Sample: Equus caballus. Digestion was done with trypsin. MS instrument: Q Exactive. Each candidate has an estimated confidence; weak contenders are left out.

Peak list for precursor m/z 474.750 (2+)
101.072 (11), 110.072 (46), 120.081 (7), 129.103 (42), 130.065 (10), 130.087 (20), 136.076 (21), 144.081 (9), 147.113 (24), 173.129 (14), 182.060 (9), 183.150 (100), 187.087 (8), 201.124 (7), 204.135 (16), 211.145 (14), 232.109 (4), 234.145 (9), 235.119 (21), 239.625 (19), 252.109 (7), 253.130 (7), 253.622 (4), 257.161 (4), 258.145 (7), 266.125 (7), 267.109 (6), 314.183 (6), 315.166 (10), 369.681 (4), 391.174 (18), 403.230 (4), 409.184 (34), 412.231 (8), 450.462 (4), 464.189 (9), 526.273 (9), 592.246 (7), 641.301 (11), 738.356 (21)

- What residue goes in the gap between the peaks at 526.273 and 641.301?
  Observed difference: 115.028. Matching residue: aspartate (D). Residue mass: 115.027.

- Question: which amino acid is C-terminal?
  Lysine, i.e. K.

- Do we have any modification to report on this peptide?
  Modifications to report: none.

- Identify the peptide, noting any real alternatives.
  PIPDNHQK (confidence 0.99)

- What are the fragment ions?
    101.072 imm Q
  110.072 imm H
  129.103 y1-18
  130.087 y1-17
  147.113 y1
  183.150 a2
  211.145 b2
  252.109 NH internal
  257.161 y2-18
  258.145 y2-17
  266.125 HQ internal
  369.681 y6^2
  412.231 y3
  464.189 PDNH internal
  526.273 y4
  592.246 PDNHQ internal
  641.301 y5
  738.356 y6

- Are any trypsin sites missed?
  No site was missed.

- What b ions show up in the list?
  b2.

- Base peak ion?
  The peak at m/z 183.150 comes from a2, that is, the first 2 residues (PI), charge 1+, minus CO.